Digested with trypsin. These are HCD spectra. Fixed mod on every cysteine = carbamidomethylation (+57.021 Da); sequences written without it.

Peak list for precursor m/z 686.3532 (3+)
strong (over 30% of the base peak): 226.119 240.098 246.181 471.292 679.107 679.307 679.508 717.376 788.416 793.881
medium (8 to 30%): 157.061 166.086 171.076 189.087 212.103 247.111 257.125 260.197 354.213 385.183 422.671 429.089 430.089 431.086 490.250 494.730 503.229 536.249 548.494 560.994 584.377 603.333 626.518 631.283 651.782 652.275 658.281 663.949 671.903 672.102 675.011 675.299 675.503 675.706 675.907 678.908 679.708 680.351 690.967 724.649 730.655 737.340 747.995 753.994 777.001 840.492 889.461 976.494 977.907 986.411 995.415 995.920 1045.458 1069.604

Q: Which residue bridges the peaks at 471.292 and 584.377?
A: Gap: 113.085 | Match: leucine or isoleucine (L/I) | Residue mass: 113.084

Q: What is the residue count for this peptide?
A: Peptide length = 17 residues.

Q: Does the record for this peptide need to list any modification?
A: Yes, modified as follows: oxidation on M2.

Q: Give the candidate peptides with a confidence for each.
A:
  VM[Oxidation]QQQQQTTQQQLPQKV (very strong)

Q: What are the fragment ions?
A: 246.181: y(2) | 247.111: b(2) | 471.292: y(4) | 503.229: b(4) | 584.377: y(5) | 631.283: b(5) | 680.351: precursor-H2O+++ | 840.492: y(7) | 1069.604: y(9)